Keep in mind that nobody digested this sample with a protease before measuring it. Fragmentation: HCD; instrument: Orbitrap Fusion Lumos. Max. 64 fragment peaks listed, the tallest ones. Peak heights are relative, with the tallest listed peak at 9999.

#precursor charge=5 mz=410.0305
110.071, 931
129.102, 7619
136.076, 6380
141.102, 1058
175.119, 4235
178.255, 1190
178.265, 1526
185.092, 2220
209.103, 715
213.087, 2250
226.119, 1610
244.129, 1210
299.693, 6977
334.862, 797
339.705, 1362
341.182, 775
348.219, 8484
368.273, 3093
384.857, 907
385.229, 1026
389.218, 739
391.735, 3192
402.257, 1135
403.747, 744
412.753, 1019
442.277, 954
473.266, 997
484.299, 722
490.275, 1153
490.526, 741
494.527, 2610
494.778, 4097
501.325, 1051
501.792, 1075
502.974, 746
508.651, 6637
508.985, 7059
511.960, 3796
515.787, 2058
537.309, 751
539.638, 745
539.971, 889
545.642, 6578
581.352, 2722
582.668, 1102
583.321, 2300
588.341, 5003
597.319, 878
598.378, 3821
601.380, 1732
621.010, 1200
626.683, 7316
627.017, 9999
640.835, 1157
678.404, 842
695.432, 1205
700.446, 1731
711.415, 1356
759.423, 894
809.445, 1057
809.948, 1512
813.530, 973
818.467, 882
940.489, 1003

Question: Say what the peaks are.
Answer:
m/z 627.017: y16+++ 13C
m/z 348.219: y6++
m/z 626.683: y16+++
m/z 299.693: y5++
m/z 545.642: y14+++
m/z 136.076: imm. Y
m/z 588.341: y15+++
m/z 175.119: y1
m/z 598.378: y5
m/z 511.960: y13+++
m/z 391.735: y7++
m/z 581.352: y5-NH3
m/z 213.087: int(PD)
m/z 185.092: int(SP)
m/z 809.948: y14-NH3++ 13C
m/z 339.705: y6-NH3++
m/z 244.129: int(DK)
m/z 695.432: y6
m/z 402.257: y3
m/z 141.102: a2
m/z 809.445: y14-NH3++
m/z 501.325: y4
m/z 385.229: y3-NH3
m/z 473.266: y8++
m/z 678.404: y6-NH3
m/z 341.182: int(PDK)
m/z 484.299: y4-NH3

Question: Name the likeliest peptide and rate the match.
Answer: APDKTGIRVYYSPPVARR [high]